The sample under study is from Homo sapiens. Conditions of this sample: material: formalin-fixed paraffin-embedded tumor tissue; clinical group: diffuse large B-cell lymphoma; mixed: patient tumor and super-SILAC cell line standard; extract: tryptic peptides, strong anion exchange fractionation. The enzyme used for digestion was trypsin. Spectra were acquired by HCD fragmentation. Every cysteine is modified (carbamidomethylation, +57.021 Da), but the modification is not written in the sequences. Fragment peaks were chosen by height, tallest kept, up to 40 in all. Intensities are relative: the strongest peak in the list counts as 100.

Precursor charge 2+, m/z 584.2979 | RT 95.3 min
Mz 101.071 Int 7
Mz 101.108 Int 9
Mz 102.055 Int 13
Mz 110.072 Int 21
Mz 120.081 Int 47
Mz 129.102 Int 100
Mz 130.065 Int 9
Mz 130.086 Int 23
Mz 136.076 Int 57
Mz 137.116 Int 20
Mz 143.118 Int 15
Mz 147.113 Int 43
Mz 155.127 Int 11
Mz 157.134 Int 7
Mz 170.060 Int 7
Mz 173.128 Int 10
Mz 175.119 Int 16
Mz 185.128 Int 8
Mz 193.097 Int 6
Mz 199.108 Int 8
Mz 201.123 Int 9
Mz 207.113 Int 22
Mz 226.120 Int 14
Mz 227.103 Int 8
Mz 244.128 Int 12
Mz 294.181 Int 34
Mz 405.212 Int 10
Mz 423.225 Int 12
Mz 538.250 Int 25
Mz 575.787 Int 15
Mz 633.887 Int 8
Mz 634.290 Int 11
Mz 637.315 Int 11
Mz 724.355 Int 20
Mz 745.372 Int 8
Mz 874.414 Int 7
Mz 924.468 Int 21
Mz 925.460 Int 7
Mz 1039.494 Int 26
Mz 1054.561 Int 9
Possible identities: {"KDSLSVN[Deamidated]EFK": "99%"}
Chemical formula: C51H82N12O19
Theoretical neutral mass: 1166.5819 Da
Precursor error: -0.6 ppm
Matched intensity: 66%
Cleavages seen: 8 of 9
Protein's organism: Homo sapiens
Order not fixed by the main ion series: S3-L4
Interpreted peaks:
m/z 101.108: a(1)
m/z 102.055: immonium E
m/z 120.081: immonium F
m/z 129.102: y(1)-H2O
m/z 130.086: y(1)-NH3
m/z 147.113: y(1)
m/z 173.128: internal SL-CO
m/z 201.123: internal SL
m/z 226.120: b(2)-H2O
m/z 227.103: b(2)-NH3
m/z 244.128: b(2)
m/z 294.181: y(2)
m/z 405.212: y(3)-H2O
m/z 423.225: y(3)
m/z 538.250: y(4)
m/z 575.787: p-NH3^2+
m/z 637.315: y(5)
m/z 724.355: y(6)
m/z 745.372: b(7)
m/z 874.414: b(8)
m/z 924.468: y(8)
m/z 1039.494: y(9)